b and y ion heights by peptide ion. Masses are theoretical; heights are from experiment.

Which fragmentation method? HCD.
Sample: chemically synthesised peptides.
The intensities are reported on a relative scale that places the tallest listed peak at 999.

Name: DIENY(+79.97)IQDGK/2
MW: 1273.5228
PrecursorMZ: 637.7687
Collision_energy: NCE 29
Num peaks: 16
147.113 140 y1+
204.134 280 y2+
229.118 669 b2+
319.161 420 y3+
358.161 130 b3+
447.220 440 y4+
459.192 60 y7++
472.204 20 b4+
523.713 190 y8++
560.304 460 y5+
580.255 40 y9++
715.233 230 b5+
803.333 380 y6+
828.318 20 b6+
917.376 999 y7+
1046.419 589 y8+

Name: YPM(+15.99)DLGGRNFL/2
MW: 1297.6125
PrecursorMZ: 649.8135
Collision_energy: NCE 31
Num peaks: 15
132.102 40 y1+
261.123 90 b2+
279.170 50 y2+
408.159 20 b3+
510.732 20 b9++
523.186 50 b4+
568.282 999 y10++
584.266 30 b10++
606.336 80 y5+
636.270 30 b5+
663.357 569 y6+
776.441 340 y7+
891.468 509 y8+
1038.504 260 y9+
1135.556 50 y10+

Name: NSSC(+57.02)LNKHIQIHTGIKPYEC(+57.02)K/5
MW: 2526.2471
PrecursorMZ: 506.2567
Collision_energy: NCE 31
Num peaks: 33
147.113 250 y1+
202.082 190 b2+
307.143 440 y2+
348.655 609 y5++
365.855 50 y9+++
411.541 50 y10+++
412.702 120 y6++
436.186 150 y3+
469.244 90 y7++
478.242 80 b12+++
491.922 40 y12+++
497.755 190 y8++
529.617 170 y13+++
548.279 430 y9++
575.303 320 y14+++
591.788 40 b10++
599.249 180 y4+
616.808 230 y10++
618.001 80 y15+++
648.330 30 b11++
656.016 140 y16+++
673.350 170 y11++
693.710 190 y17+++
696.302 999 y5+
716.859 40 b12++
737.380 180 y12++
741.044 50 b19+++
747.054 120 y18+++
793.922 120 y13++
824.397 130 y6+
862.451 130 y14++
994.503 50 y8+
1095.550 50 y9+

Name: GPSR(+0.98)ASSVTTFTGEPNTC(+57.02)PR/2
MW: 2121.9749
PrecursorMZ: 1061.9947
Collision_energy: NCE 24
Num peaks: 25
242.114 20 b3+
272.172 160 y2+
399.199 40 b4+
432.202 50 y3+
470.236 90 b5+
533.250 30 y4+
557.268 30 b6+
690.326 30 b14++
743.368 200 b8+
744.346 999 y6+
844.416 90 b9+
873.388 80 y7+
930.410 330 y8+
945.464 80 b10+
1031.458 519 y9+
1092.532 120 b11+
1178.526 290 y10+
1193.580 60 b12+
1279.574 230 y11+
1379.644 230 b14+
1380.621 669 y12+
1479.690 110 y13+
1566.722 90 y14+
1653.754 120 y15+
1724.791 30 y16+

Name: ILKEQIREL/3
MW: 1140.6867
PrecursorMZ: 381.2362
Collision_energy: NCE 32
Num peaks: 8
132.102 20 y1+
417.246 120 y3+
458.267 350 y7++
514.809 90 y8++
530.330 130 y4+
658.388 320 y5+
787.431 999 y6+
915.526 100 y7+

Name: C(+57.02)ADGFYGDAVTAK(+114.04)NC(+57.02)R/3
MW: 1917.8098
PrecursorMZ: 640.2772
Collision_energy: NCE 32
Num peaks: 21
175.119 130 y1+
232.075 160 b2+
335.150 50 y2+
346.169 40 y4++
347.102 120 b3+
381.687 40 y5++
404.123 40 b4+
432.211 100 y6++
449.193 190 y3+
551.192 130 b5+
684.820 50 y11++
691.330 280 y4+
762.368 420 y5+
863.415 999 y6+
886.304 140 b8+
957.341 60 b9+
962.484 190 y7+
1033.521 110 y8+
1148.548 70 y9+
1205.569 170 y10+
1368.632 40 y11+

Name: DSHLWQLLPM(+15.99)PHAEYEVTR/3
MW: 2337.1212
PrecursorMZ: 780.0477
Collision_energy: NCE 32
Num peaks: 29
175.119 100 y1+
340.125 999 b3+
375.235 50 y3+
384.177 30 b6++
440.719 50 b7++
453.209 579 b4+
497.261 20 b8++
502.743 160 y8++
551.270 430 y9++
624.788 20 y10++
639.289 170 b5+
667.341 140 y5+
673.314 859 y11++
729.856 250 y12++
767.347 300 b6+
786.398 80 y13++
796.384 200 y6+
850.427 60 y14++
867.421 430 y7+
880.431 320 b7+
943.467 220 y15++
993.515 190 b8+
1000.009 50 y16++
1004.480 120 y8+
1101.532 839 y9+
1248.568 50 y10+
1345.620 420 y11+
1458.705 20 y12+
1571.789 20 y13+

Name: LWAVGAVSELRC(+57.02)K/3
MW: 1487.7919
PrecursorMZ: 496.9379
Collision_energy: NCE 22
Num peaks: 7
300.171 180 b2+
371.208 40 b3+
510.269 120 y9++
559.803 120 y10++
595.322 999 y11++
688.361 200 y12++
792.403 20 y6+

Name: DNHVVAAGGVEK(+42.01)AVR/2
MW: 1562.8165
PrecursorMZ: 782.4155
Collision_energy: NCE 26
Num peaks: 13
175.119 40 y1+
367.136 490 b3+
466.204 699 b4+
565.273 330 b5+
636.310 210 b6+
667.881 300 y13++
707.347 170 b7+
764.369 60 b8+
857.484 420 y8+
928.521 350 y9+
999.558 789 y10+
1098.627 999 y11+
1197.695 280 y12+

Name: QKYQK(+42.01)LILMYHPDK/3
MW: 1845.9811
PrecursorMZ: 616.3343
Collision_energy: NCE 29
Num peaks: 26
147.113 150 y1+
330.161 20 y5++
359.193 470 y3+
359.698 100 b5++
395.681 80 y6++
416.240 210 b6++
420.224 30 b3+
452.223 170 y7++
472.782 60 b7++
496.251 150 y4+
508.765 30 y8++
529.324 20 b8++
548.283 80 b4+
565.307 60 y9++
650.360 20 y10++
659.315 310 y5+
714.389 20 y11++
718.388 90 b5+
790.355 639 y6+
795.921 60 y12++
831.472 180 b6+
903.439 999 y7+
944.556 80 b7+
1016.523 340 y8+
1057.641 20 b8+
1129.607 70 y9+

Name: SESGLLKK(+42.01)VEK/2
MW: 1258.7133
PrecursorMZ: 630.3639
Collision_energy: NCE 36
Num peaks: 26
147.113 360 y1+
217.082 999 b2+
276.155 290 y2+
304.114 100 b3+
337.216 20 y5++
361.135 160 b4+
375.224 210 y3+
393.758 120 y6++
443.256 30 b8++
450.300 90 y7++
474.219 140 b5+
478.811 290 y8++
522.327 759 y9++
545.329 649 y4+
586.848 110 y10++
587.304 40 b6+
673.424 639 y5+
715.398 20 b7+
786.508 649 y6+
885.504 180 b8+
899.592 130 y7+
956.614 260 y8+
984.572 80 b9+
1043.646 539 y9+
1113.615 40 b10+
1172.688 10 y10+

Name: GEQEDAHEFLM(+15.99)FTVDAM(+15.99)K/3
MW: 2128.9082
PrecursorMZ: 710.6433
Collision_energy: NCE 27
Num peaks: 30
147.113 110 y1+
187.071 450 b2+
294.148 110 y2+
315.130 170 b3+
340.668 30 y6++
365.185 220 y3+
414.202 90 y7++
480.212 390 y4+
487.720 160 y8++
522.207 40 b9++
544.262 70 y9++
578.749 240 b10++
579.281 509 y5+
652.267 330 b11++
680.328 709 y6+
725.801 40 b12++
750.847 130 y12++
776.325 100 b13++
786.365 190 y13++
827.397 999 y7+
843.879 290 y14++
896.338 130 b8+
908.400 559 y15++
972.429 480 y16++
974.432 380 y8+
1043.406 340 b9+
1156.491 360 b10+
1234.585 110 y10+
1303.526 140 b11+
1363.627 30 y11+

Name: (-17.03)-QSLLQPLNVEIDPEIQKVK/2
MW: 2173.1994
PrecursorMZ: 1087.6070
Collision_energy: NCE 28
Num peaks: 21
147.113 60 y1+
246.181 40 y2+
312.155 130 b3+
374.276 50 y3+
425.239 649 b4+
502.335 70 y4+
553.298 689 b5+
615.419 70 y5+
650.351 60 b6+
706.393 50 y12++
811.462 999 y14++
841.514 979 y7+
875.491 130 y15++
956.541 210 y8+
976.546 290 b9+
1069.625 220 y9+
1198.668 370 y10+
1297.736 210 y11+
1411.779 200 y12+
1524.863 50 y13+
1621.916 909 y14+

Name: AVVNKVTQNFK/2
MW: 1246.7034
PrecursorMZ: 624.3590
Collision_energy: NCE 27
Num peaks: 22
147.113 160 y1+
171.113 519 b2+
270.181 180 b3+
294.181 120 y2+
384.224 100 b4+
408.224 150 y3+
432.751 80 y7++
489.772 450 y8++
512.319 60 b5+
536.283 130 y4+
539.306 999 y9++
588.840 210 y10++
611.388 220 b6+
637.330 639 y5+
712.435 80 b7+
736.399 789 y6+
840.494 40 b8+
864.494 350 y7+
954.537 130 b9+
978.537 679 y8+
1077.605 420 y9+
1101.605 50 b10+